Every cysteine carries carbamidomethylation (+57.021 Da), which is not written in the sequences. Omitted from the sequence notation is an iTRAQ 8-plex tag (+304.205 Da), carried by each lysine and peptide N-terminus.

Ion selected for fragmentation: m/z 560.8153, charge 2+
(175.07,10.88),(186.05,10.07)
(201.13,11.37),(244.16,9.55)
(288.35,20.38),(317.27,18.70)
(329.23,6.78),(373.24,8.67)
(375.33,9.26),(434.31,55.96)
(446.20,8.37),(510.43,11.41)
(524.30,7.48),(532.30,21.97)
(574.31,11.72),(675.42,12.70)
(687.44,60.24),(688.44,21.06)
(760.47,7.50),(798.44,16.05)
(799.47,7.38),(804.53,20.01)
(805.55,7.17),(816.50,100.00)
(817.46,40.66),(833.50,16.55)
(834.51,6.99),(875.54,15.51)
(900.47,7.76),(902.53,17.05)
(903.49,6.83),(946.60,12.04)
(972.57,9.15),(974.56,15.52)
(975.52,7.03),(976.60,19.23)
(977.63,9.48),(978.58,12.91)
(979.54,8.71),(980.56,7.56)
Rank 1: ELQEAAR
ID confidence: 0.99
Modified residues: only the fixed ones
Chemical formula: C40[13C]7H81N14[15N]O16
Precursor error: -2.7 ppm
Matched intensity: 37%
Bonds covered: 6 of 6
Residues whose order the peaks leave open: none
Explained peaks: y1 (175.07) | y3 (317.27) | b1 (434.31) | y4 (446.20) | y5 (574.31) | b3 (675.42) | y6 (687.44) | y6 iso1 (688.44) | b4 (804.53) | b4 iso1 (805.55) | b5 (875.54) | b6 (946.60)

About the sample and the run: The sample is from Rattus rattus. Proteins digested, iTRAQ 8-plex labelled, pooled, fractionated by liquid chromatography (fractions each run separately), analysed by LC-MS/MS on LTQ Orbitrap Velos. Sample conditions: material: INS-1E insulinoma cells; strain: INS-1E. Digestion enzyme: trypsin. The measurements used LTQ Orbitrap Velos as the mass spectrometer and CID for fragmentation. Expect fragment mass errors of up to 0.5 m/z.